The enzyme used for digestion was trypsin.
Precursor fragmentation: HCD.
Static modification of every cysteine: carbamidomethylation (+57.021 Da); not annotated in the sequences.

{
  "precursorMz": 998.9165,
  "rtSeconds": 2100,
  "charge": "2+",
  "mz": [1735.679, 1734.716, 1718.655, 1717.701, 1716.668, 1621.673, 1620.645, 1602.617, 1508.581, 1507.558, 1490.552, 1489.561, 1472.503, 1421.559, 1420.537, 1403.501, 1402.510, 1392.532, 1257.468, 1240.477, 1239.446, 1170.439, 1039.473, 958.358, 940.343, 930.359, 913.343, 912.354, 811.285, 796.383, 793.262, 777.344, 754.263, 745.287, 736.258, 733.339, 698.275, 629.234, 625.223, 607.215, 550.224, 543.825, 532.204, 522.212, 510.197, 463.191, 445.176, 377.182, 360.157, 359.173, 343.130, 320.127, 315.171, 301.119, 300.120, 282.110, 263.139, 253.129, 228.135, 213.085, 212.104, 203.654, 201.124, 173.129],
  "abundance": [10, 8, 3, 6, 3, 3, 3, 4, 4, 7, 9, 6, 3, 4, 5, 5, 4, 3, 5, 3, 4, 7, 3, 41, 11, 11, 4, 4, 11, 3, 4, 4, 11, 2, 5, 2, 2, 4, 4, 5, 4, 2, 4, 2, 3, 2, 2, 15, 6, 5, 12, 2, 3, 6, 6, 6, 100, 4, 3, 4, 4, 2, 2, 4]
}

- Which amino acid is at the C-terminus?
  F, phenylalanine.

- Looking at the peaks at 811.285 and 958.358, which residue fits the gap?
  The gap equals 147.073 and corresponds to phenylalanine (F), which has a residue mass of 147.068.

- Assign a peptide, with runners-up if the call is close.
  ENEHDEGFPDSYSINPF
Estimated confidence: very strong, 99%

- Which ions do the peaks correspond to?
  {"y2": 263.139, "b8": 958.358, "y3": 377.182, "b8-H2O": 940.343, "a8": 930.359, "b7": 811.285, "b6": 754.263, "b13-NH3": 1490.552, "b15": 1734.716, "b10": 1170.439, "b13": 1507.558, "y3-NH3": 360.157, "b13-H2O": 1489.561, "internal-PDS": 300.120, "internal-PDS-H2O": 282.110, "b11": 1257.468, "b5-H2O": 607.215, "b12": 1420.537, "y3-H2O": 359.173, "b6-H2O": 736.258, "b12-NH3": 1403.501, "b11-H2O": 1239.446, "b14-H2O": 1602.617, "b5": 625.223, "b12-H2O": 1402.510, "internal-PD": 213.085, "b11²⁺": 629.234, "internal-NP": 212.104, "internal-SI-CO": 173.129, "y9": 1039.473, "b15-H2O": 1716.668, "b14": 1620.645, "b4": 510.197, "a12": 1392.532, "internal-IN": 228.135, "internal-SI": 201.124, "b13-H2O²⁺": 745.287}